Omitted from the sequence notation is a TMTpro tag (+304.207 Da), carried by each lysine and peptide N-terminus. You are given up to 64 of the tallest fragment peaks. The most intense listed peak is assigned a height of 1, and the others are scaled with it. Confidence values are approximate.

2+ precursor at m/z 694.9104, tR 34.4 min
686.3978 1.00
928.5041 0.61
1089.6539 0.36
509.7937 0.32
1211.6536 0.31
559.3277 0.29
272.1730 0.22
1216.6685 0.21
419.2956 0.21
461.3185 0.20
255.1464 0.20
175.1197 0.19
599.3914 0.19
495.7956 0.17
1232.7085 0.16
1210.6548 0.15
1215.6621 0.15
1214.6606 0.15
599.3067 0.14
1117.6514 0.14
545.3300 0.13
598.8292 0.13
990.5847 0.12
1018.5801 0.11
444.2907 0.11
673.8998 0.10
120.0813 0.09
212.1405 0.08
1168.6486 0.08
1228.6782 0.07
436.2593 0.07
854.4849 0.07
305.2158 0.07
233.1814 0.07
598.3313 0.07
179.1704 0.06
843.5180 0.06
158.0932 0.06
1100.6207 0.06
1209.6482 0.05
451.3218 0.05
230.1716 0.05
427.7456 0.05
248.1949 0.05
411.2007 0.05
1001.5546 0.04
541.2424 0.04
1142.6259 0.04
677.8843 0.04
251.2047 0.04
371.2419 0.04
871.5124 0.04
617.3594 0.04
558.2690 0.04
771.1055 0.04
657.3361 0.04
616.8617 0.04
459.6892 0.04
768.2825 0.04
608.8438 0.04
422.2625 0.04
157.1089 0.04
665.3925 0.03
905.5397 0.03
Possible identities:
- RPANQFVPR	fairly high
PTMs: only the fixed ones
Calculated monoisotopic mass: 1387.8009 Da
Identified fragments:
ion	m/z
immonium F	120.08
y1-H2O+	157.11
y1-NH3+	158.09
y1+	175.12
y2-NH3+	255.15
y2+	272.17
intact tag	305.22
y3+	371.24
internal-PANQ	411.20
b5-NH3++	427.75
b5++	436.26
b1+	461.32
b6++	509.79
internal-PANQF	558.27
b7++	559.33
internal-PANQFV	657.34
prec-NH3++	686.40
a5+	843.52
b5-NH3+	854.48
b5+	871.51
y8+	928.50
a6+	990.58
b6-NH3+	1001.55
b6+	1018.58
a7+	1089.65
b7-NH3+	1100.62
b7+	1117.65

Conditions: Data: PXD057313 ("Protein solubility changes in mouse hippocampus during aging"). This one is from Mus musculus. Sample conditions: run type: fraction series; material: hippocampus; fraction: 40. The peptides result from digestion with trypsin. The instrument was Orbitrap Exploris 480, and the fragmentation method was HCD.